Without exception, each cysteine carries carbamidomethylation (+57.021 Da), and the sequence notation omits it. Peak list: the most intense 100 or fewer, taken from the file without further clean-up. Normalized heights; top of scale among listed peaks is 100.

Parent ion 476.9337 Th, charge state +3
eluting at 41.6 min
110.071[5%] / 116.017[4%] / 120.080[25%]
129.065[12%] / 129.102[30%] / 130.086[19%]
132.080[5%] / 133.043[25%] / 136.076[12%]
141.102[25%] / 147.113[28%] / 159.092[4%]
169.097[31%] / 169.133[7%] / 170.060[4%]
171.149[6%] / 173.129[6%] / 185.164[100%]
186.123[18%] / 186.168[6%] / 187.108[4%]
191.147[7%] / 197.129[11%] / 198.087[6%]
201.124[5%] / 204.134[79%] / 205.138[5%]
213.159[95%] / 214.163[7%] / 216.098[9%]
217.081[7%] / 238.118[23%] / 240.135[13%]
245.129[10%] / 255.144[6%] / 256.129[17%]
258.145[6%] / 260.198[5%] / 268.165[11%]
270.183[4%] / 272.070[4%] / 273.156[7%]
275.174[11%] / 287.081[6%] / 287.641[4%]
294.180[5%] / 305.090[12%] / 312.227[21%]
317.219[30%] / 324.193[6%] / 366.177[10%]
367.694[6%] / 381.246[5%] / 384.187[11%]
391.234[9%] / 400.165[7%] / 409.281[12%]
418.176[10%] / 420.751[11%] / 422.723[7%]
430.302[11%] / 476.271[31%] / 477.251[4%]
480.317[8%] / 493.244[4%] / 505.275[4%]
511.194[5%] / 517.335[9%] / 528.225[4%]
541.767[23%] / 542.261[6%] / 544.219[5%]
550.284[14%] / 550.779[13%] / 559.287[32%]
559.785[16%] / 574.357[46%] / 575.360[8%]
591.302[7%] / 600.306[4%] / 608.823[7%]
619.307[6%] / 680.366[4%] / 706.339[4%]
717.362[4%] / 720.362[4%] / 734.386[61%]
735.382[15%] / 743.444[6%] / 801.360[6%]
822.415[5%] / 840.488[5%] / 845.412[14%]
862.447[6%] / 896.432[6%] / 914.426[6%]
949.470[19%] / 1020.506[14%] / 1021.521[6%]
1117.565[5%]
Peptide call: LVVPASQCGSLIGK [confident, 99%]
Modified residues: only the fixed ones
Elemental formula: C62H109N17O19S
Intensity explained: 74%
Bonds covered: 12 of 13
Residues whose order the peaks leave open: L1-V2
Explained peaks: 147.11 y1; 204.13 y2; 317.22 y3; 430.30 y4; 517.34 y5; 574.36 y6; 734.39 y7; 367.69 y7++; 862.45 y8; 949.47 y9; 1020.51 y10; 1117.57 y11; 559.29 y11++; 608.82 y12++; 213.16 b2; 312.23 b3; 409.28 b4; 480.32 b5; 129.10 y1-H2O; 130.09 y1-NH3; 186.12 y2-H2O; 187.11 y2-NH3; 717.36 y7-NH3; 845.41 y8-NH3; 422.72 y8-H2O++; 550.28 y11-H2O++; 550.78 y11-NH3++; 600.31 y12-NH3++; 185.16 a2; 141.10 int. PA-CO; 169.10 int. PA; 169.13 int. VP-CO; 173.13 int. SL-CO; 197.13 int. VP; 198.09 int. SQ-H2O; 201.12 int. SL; 216.10 int. SQ; 238.12 int. PAS-H2O; 240.14 int. GSL-H2O; 256.13 int. PAS; 258.15 int. GSL; 268.17 int. VPA; 287.08 int. CGS-H2O; 305.09 int. CGS; 384.19 int. PASQ; 418.18 int. CGSL; 544.22 int. PASQC; 133.04 imm C(cam); 186.17 a2 M+1; 205.14 y2 M+1; 214.16 b2 M+1; 559.79 y11++ M+1; 575.36 y6 M+1

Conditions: Organisms in this study: Homo sapiens and Mus musculus. Sample details: strain: C57BL/6; material: cerebellum; genotype: Sacs knockout; extract: whole tissue lysate (8 M urea); method: Orbitrap Exploris 480. Digestion: trypsin. Fragmentation | HCD.